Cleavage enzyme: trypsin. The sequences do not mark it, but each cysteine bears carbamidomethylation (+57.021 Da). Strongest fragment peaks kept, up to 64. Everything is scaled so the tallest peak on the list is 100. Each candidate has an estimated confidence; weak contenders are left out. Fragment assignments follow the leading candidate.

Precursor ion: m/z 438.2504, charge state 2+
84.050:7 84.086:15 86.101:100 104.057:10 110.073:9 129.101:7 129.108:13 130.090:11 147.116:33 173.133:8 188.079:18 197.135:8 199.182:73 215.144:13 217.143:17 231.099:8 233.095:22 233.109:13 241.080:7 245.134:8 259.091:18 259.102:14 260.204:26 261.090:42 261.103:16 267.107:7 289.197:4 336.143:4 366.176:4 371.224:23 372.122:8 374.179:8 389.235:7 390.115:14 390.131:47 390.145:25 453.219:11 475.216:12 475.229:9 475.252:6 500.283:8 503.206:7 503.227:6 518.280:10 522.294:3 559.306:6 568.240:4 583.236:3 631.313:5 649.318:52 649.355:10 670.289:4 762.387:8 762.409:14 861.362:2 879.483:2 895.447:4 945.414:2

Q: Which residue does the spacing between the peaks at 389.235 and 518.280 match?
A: Gap 129.045: glutamate (E), residue mass 129.043.

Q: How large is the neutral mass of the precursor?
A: That works out to 874.486 Da: (m/z − 1.00728) × 2.

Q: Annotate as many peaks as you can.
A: 199.182 -> a2 | 649.318 -> y5 | 390.131 -> int MEE | 371.224 -> y3-H2O | 762.409 -> y6 | 518.280 -> y4 | 372.122 -> int MEE-H2O | 389.235 -> y3 | 129.101 -> y1-H2O | 631.313 -> y5-H2O

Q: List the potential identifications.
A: LIMEEIK, 0.95

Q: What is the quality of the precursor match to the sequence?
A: The m/z should be 438.2490 in theory, so the error is +3.3 ppm.

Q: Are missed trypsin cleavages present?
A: Count: 0.

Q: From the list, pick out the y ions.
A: y3, y4, y5 and y6.

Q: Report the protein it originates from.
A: Chemotaxis protein (BB468_04800, A0AB36S3E0, Helicobacter pylori), residues 285 to 291; the same sequence is also encoded elsewhere (other genes: 25).